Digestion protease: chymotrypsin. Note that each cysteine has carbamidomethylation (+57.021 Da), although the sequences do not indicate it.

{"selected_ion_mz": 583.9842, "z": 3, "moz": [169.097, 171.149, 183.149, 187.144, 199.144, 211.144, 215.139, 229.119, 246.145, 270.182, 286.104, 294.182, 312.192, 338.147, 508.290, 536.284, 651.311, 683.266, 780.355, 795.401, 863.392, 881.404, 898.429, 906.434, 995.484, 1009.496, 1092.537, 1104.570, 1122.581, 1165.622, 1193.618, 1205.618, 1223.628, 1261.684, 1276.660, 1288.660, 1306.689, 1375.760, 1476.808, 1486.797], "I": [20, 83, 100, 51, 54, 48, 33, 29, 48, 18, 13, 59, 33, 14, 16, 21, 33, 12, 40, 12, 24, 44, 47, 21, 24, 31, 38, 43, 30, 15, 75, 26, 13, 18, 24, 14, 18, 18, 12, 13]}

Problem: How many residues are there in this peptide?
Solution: It has 16 residues.

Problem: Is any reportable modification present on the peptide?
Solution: No, nothing to report.

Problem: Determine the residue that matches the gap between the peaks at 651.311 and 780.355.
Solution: Measured gap 129.044 versus residue mass 129.043: a match to glutamate (E).

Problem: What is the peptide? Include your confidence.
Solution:
1) VVAEHDETKLAPITLN (0.99)

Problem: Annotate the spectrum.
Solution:
169.097: internal-AP
171.149: a_2
183.149: internal-PI-CO
187.144: internal-IT-CO
199.144: b_2
211.144: internal-PI
215.139: internal-IT
229.119: y_2-NH3
246.145: y_2
270.182: b_3
294.182: internal-PIT-H2O
312.192: internal-PIT
338.147: internal-AEH
508.290: a_5
536.284: b_5
651.311: b_6
780.355: b_7
863.392: b_8-H2O
881.404: b_8
1009.496: b_9
1104.570: b_10-H2O
1122.581: b_10
1165.622: a_11
1193.618: b_11
1486.797: b_14-H2O